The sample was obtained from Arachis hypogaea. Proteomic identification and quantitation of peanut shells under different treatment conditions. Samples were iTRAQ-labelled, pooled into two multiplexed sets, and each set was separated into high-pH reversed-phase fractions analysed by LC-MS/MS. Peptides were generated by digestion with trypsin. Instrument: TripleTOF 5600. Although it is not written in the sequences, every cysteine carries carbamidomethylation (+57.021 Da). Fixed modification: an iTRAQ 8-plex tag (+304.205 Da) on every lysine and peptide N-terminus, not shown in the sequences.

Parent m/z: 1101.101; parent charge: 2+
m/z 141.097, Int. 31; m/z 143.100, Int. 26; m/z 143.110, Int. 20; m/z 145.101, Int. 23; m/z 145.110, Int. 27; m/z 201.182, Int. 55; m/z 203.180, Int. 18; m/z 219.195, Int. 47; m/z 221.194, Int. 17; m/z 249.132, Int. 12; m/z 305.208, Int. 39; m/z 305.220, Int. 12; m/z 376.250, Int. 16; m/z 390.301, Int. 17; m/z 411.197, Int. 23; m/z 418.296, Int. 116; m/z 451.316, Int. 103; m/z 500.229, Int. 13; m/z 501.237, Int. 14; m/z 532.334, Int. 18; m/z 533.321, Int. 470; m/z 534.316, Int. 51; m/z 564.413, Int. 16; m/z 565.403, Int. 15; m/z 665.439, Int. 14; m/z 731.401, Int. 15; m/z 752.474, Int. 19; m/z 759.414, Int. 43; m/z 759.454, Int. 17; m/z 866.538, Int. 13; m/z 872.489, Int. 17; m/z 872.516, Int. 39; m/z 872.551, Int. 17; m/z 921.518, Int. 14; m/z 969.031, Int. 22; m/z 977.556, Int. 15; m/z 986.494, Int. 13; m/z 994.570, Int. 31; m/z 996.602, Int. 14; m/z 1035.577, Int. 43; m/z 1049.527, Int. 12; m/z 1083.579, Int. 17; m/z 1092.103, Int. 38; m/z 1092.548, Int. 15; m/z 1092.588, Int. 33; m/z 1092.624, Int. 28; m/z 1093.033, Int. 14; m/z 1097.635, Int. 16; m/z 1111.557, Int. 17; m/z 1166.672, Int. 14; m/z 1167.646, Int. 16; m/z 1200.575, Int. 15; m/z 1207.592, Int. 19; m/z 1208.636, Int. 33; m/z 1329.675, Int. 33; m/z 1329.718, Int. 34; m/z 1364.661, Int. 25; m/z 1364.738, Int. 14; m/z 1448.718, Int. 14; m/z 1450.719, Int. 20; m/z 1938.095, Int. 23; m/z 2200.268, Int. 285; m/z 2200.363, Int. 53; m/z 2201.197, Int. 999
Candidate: LDPEIYGDQNSTIK (firm)
Formula: C83[13C]14H157N23[15N]2O32 | Explained intensity: 32% | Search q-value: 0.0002
Annotated peaks: 451.32 = y1+ | 564.41 = y2+ | 665.44 = y3+ | 752.47 = y4+ | 866.54 = y5+ | 994.57 = y6+ | 1329.68 = y9+ | 418.30 = b1+ | 533.32 = b2+ | 759.41 = b4+ | 872.52 = b5+ | 1035.58 = b6+ | 1092.59 = b7+ | 1207.59 = b8+ | 977.56 = y6-NH3+ | 390.30 = a1+ | 1092.10 = prec-H2O++